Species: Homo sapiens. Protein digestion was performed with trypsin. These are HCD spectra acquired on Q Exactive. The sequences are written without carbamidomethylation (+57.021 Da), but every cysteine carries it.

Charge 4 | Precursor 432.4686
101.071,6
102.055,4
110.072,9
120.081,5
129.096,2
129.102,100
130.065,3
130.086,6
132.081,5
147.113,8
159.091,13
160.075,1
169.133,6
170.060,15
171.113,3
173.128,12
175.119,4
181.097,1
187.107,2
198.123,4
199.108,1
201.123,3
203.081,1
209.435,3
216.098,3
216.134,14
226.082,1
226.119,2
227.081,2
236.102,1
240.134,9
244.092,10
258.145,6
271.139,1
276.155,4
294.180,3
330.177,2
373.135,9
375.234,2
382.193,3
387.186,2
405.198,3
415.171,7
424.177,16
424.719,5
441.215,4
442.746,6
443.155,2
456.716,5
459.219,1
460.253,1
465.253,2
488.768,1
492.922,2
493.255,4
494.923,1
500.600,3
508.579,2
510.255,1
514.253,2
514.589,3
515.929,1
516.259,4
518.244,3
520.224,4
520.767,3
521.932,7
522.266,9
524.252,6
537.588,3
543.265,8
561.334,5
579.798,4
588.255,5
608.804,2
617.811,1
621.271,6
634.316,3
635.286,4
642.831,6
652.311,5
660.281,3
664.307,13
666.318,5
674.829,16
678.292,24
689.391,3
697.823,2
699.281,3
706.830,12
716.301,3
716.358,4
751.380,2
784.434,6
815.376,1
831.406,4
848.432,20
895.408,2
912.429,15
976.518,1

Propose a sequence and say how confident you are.
VSKNEEKPVQM(+15.99)M(+15.99)FK [secure, 99%]

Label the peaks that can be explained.
m/z 101.071: imm(Q)
m/z 102.055: imm(E)
m/z 120.081: imm(F)
m/z 129.102: y1-H2O
m/z 130.086: y1-NH3
m/z 147.113: y1
m/z 187.107: b2
m/z 294.180: y2
m/z 424.719: y7-CH4SO++
m/z 441.215: y3
m/z 456.716: y7++
m/z 488.768: y8-CH4SO++
m/z 514.253: y12+++
m/z 514.589: y12+++ isotope
m/z 520.767: y8++
m/z 524.252: y4-CH4SO
m/z 543.265: y13+++
m/z 588.255: y4
m/z 652.311: y5-CH4SO
m/z 674.829: y11-CH4SO++
m/z 697.823: y11-H2O++
m/z 699.281: y5-NH3
m/z 706.830: y11++
m/z 716.301: y5
m/z 751.380: y6-CH4SO
m/z 815.376: y6
m/z 848.432: y7-CH4SO
m/z 895.408: y7-NH3
m/z 912.429: y7

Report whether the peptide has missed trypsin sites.
The chain stayed uncut after K3, which makes 1.